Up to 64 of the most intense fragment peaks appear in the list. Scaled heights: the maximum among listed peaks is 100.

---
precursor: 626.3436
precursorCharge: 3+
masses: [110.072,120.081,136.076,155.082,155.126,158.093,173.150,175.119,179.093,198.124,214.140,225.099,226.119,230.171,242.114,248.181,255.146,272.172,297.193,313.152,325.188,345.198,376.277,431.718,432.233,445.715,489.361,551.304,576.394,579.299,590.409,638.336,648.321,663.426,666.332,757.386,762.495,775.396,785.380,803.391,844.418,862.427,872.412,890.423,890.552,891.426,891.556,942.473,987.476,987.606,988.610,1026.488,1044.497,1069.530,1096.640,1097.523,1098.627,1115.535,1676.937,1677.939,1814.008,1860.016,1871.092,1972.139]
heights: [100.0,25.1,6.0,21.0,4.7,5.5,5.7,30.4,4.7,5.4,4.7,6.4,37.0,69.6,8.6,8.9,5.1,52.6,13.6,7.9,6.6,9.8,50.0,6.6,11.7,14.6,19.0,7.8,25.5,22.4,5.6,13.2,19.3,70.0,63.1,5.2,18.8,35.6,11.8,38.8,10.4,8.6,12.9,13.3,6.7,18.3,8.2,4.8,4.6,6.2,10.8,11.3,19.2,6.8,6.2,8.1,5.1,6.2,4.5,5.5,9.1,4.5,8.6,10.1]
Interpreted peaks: 110.07 immonium H, 120.08 immonium F, 155.08 internal-PG, 225.10 internal-SH, 226.12 internal-PGA, 230.17 whole tag, 242.11 internal-SPG, 313.15 internal-SPGA, 325.19 internal-PGAV, 345.20 b1+, 376.28 y1+, 432.23 b2+, 445.72 b6++, 489.36 y2+, 551.30 a3+, 576.39 y3+, 579.30 b3+, 638.34 a4+, 648.32 b4-H2O+, 663.43 y4+, 666.33 b4+, 762.50 y5+, 775.40 a5+, 785.38 b5-H2O+, 803.39 b5+, 862.43 a6+, 872.41 b6-H2O+, 890.42 b6+, 890.55 y7+, 987.48 b7+, 987.61 y8+, 1026.49 b8-H2O+, 1044.50 b8+, 1097.52 b9-H2O+, 1115.54 b9+
Match: [+229.1629]-DSFSHSPGAVSSLK[+229.1629] (almost certain)
Modifications: a TMT 6/10/11-plex tag on the N-terminus and a TMT 6/10/11-plex tag on K14 | Calculated monoisotopic mass: 1876.0096 Da | Precursor mass error: -0.3 ppm | From protein: WD repeat and coiled-coil-containing protein (WDCP, Q9H6R7) | Taxon: Homo sapiens | Order not shown by the fragments: none

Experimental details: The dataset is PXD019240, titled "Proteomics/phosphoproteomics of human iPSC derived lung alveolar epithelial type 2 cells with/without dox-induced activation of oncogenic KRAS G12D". Source species: Homo sapiens. Recorded for this sample: strain: iPSC line with NKX2-1 GFP and SFTPC tdTomato reporters; material: iPSC-derived alveolar epithelial type 2 cells; genotype: doxycycline-inducible KRAS G12D in AAVS1; extract: whole proteome; tmt mix: doxycycline vs vehicle. Digestion of the proteins employed trypsin. Acquired on Q Exactive HF-X. Charge deconvolution was applied to those fragments whose charge was readable.